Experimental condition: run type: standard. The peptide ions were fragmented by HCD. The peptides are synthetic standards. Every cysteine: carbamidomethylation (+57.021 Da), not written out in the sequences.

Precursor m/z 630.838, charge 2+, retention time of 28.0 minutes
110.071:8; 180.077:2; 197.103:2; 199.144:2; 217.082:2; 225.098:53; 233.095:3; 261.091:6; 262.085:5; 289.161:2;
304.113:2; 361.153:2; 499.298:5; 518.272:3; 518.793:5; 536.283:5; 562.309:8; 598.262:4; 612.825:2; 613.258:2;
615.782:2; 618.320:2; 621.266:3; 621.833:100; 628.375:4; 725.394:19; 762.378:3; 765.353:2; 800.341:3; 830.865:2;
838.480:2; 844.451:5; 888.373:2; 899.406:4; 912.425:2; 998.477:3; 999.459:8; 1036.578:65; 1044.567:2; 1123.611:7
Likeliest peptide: HSPTLPEPGGLR [90%]
Calculated monoisotopic mass: 1259.6622 Da; Explained intensity: 79%
Ions assigned:
110.071:8 <immonium H>; 180.077:2 <unassigned>; 197.103:2 <a2>; 199.144:2 <unassigned>; 217.082:2 <unassigned>; 225.098:53 <b2>; 233.095:3 <unassigned>; 261.091:6 <unassigned>; 262.085:5 <unassigned>; 289.161:2 <unassigned>;
304.113:2 <unassigned>; 361.153:2 <unassigned>; 499.298:5 <y5>; 518.272:3 <b5-H2O>; 518.793:5 <y10++>; 536.283:5 <b5>; 562.309:8 <y11++>; 598.262:4 <unassigned>; 612.825:2 <unassigned>; 613.258:2 <unassigned>;
615.782:2 <unassigned>; 618.320:2 <unassigned>; 621.266:3 <unassigned>; 621.833:100 <p-H2O++>; 628.375:4 <unassigned>; 725.394:19 <y7>; 762.378:3 <b7>; 765.353:2 <unassigned>; 800.341:3 <unassigned>; 830.865:2 <unassigned>;
838.480:2 <y8>; 844.451:5 <unassigned>; 888.373:2 <unassigned>; 899.406:4 <unassigned>; 912.425:2 <unassigned>; 998.477:3 <unassigned>; 999.459:8 <unassigned>; 1036.578:65 <y10>; 1044.567:2 <unassigned>; 1123.611:7 <y11>